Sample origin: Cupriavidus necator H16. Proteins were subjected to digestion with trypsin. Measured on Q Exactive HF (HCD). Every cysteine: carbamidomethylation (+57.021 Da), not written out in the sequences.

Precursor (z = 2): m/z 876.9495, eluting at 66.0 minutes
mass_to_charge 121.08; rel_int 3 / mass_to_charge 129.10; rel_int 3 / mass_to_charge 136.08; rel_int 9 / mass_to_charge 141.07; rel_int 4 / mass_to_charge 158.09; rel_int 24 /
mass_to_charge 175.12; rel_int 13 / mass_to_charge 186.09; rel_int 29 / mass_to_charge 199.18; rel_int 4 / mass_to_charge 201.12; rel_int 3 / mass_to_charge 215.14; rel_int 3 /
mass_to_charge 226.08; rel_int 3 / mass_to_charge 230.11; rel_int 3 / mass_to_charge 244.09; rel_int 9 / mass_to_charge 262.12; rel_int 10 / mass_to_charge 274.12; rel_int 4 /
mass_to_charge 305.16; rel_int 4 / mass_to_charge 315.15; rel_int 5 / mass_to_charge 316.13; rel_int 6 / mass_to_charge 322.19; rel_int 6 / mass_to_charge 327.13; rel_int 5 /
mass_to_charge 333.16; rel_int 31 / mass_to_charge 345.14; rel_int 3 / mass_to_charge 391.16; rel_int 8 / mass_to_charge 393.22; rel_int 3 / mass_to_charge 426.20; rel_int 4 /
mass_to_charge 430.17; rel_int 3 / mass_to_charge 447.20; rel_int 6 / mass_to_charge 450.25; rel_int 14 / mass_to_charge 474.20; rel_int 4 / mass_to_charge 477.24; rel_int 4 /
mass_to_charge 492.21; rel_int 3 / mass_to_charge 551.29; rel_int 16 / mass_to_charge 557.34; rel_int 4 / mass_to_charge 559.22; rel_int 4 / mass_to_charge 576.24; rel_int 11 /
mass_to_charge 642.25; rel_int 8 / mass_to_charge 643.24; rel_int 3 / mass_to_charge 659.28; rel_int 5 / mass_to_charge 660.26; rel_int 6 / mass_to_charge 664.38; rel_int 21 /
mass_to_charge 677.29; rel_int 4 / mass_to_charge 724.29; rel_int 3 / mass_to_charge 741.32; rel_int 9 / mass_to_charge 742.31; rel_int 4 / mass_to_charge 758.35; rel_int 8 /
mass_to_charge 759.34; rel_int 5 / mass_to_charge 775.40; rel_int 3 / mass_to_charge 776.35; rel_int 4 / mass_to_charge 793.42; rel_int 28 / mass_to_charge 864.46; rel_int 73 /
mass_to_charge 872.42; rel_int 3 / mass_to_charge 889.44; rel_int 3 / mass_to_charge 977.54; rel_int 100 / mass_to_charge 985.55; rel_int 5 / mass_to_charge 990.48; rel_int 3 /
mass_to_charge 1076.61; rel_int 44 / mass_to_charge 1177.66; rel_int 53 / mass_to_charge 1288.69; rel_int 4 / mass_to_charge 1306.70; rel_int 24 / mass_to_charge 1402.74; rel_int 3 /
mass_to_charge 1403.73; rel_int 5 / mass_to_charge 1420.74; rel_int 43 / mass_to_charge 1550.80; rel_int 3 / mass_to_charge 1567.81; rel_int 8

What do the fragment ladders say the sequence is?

Neutral precursor mass: 1751.884 Da, from m/z 876.9495 at charge 2+.

y series, C-terminal end first, starting from the mass of water plus a proton (19.018):
y1 175.12: +156.10 = R
y2 322.19: +147.07 = F
y3 393.22: +71.03 = A
y4 450.25: +57.03 = G
y5 551.29: +101.04 = T
y6 664.38: +113.09 = L/I
y7 793.42: +129.04 = E
y8 864.46: +71.04 = A
y9 977.54: +113.08 = L/I
y10 1076.61: +99.07 = V
y11 1177.66: +101.05 = T
y12 1306.70: +129.04 = E
y13 1420.74: +114.04 = N
y14 1567.81: +147.07 = F
Gap from the last y ion to MH+: 185.08 = perhaps A + N, or G + Q (order unknown)

b series (read from the N-terminus; start 1.007, a proton):
b2 186.09: +185.08 = perhaps A + N, or G + Q (order unknown)
b3 333.16: +147.07 = F
b4 447.20: +114.04 = N
b5 576.24: +129.04 = E
b6 677.29: +101.05 = T
b8 889.44: +212.15 = perhaps L/I + V (order unknown)

What the steps support is [185.08]FNETVLAELTGAFR; they leave the rest open. I and L are not distinguished.

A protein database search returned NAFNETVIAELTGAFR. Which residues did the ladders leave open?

- NA: calculated 185.080, observed 185.08
Whole peptide: calculated 1751.884 Da, measured 1751.884.

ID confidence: 0.99
Ions assigned:
a2+	158.09
y1+	175.12
b2+	186.09
int TV	201.12
int LT	215.14
int NE-H2O	226.08
int TGA	230.11
int NE	244.09
int FN	262.12
a3+	305.16
b3-H2O+	315.15
b3-NH3+	316.13
y2+	322.19
int NET-H2O	327.13
b3+	333.16
int NET	345.14
int FNE	391.16
y3+	393.22
b4-NH3+	430.17
b4+	447.20
y4+	450.25
int FNET	492.21
y5+	551.29
b5-NH3+	559.22
b5+	576.24
b6-H2O+	659.28
b6-NH3+	660.26
y6+	664.38
b6+	677.29
b7-H2O+	758.35
b7-NH3+	759.34
y7-H2O+	775.40
y7+	793.42
y8+	864.46
b8-NH3+	872.42
b8+	889.44
y9+	977.54
y10+	1076.61
y11+	1177.66
y12-H2O+	1288.69
y12+	1306.70
y13-H2O+	1402.74
y13-NH3+	1403.73
y13+	1420.74
y14-NH3+	1550.80
y14+	1567.81